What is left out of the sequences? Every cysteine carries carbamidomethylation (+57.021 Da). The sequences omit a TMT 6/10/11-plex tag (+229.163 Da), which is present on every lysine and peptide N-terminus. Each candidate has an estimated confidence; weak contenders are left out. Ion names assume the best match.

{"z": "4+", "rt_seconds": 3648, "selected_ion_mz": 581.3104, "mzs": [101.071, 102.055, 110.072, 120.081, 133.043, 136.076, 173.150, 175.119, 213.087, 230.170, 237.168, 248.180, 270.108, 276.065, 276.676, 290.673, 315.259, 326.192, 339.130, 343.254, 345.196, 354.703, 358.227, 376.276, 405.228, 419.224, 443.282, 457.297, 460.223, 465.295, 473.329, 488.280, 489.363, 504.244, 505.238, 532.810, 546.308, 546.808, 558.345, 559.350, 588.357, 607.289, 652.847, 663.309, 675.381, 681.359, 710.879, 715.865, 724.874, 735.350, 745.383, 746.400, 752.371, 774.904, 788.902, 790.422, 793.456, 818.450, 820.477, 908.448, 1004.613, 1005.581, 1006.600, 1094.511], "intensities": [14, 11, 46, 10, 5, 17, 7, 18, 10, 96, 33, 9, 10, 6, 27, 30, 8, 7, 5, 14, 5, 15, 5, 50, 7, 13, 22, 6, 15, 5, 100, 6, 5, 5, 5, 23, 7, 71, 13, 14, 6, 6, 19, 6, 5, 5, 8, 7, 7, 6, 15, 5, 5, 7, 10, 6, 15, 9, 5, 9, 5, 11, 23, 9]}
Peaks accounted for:
101.071	immonium Q
120.081	immonium F
230.170	cleaved tag
237.168	y2^2+
270.108	internal PDG
345.196	b1
376.276	y1
460.223	b2
473.329	y2
546.808	b5^2+
588.357	y3
607.289	b3
652.847	b7^2+
675.381	y4
681.359	b8^2+
715.865	b9-18^2+
724.874	b9^2+
735.350	b4
788.902	b10^2+
Suggested sequence: DDFQKPDGSQASDPK (99%)
Chemical formula: C92[13C]12H163N22[15N]3O34 | Calculated monoisotopic mass: 2321.2108 Da | Precursor mass error: +0.7 ppm | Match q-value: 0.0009 | From protein: Fc gamma binding protein (FCGBP, A0A3Q2I7S8) | Species: Equus caballus

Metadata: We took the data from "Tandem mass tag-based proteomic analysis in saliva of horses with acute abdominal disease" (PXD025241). Sample source (organism): Equus caballus. The study asks how the salivary proteome of horses changes with acute abdominal disease, to find possible biomarkers. Saliva from diseased horses and healthy horses was labelled with TMT 6-plex and run in multiplexed sets, each containing a pooled internal standard. The digesting enzyme was trypsin. Recorded on Q Exactive Plus.